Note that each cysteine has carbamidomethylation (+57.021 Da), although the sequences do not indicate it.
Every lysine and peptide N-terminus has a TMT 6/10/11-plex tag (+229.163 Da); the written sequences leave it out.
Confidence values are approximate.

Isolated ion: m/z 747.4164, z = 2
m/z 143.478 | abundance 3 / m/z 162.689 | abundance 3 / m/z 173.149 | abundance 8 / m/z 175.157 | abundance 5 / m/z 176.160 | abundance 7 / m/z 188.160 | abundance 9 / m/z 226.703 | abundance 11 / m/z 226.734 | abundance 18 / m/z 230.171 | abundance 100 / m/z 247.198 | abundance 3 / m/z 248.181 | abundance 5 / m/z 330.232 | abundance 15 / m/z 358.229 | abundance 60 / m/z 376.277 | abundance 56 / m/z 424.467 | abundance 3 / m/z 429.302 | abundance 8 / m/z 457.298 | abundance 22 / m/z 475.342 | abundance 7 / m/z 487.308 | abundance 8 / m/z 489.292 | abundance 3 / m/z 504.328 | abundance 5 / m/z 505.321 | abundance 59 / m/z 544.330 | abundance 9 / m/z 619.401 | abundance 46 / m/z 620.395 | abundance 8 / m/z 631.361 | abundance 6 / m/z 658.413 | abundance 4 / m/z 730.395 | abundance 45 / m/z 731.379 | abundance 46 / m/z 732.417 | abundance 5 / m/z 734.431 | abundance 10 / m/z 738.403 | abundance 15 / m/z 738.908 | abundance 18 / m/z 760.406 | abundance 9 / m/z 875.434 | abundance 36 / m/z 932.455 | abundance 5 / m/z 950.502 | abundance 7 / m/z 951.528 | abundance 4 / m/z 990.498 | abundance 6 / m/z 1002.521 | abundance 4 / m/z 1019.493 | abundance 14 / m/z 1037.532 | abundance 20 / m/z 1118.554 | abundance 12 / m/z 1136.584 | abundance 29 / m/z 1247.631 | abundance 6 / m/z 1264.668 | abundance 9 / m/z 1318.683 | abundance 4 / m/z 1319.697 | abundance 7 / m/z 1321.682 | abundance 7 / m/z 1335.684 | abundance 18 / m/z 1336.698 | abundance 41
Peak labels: y1 at 376.277, y2 at 475.342, y4 at 619.401, y5 at 734.431, y7 at 950.502, y8 at 1037.532, b1 at 358.229, b2 at 457.298, b3 at 544.330, b4 at 631.361, b5 at 760.406, b6 at 875.434, b7 at 932.455, b8 at 1019.493, b9 at 1118.554, a1 at 330.232, a2 at 429.302, a5 at 732.417, prec-H2O²⁺ at 738.403, prec-NH3²⁺ at 738.908, tag ion at 230.171, y4+i at 620.395
Best candidate: QVSSEDGSVK
Confidence: 90%
Modified residues: only the fixed ones | Calculated monoisotopic mass: 1492.8139 Da | Precursor mass error: +2.9 ppm | Matched intensity: 56% | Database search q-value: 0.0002

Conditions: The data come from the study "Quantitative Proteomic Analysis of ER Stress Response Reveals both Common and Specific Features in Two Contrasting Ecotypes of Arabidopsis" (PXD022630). Sample origin: Arabidopsis thaliana. Conditions of this sample: material: whole seedlings. Proteins were digested with trypsin. Run on Q Exactive, fragmented with HCD.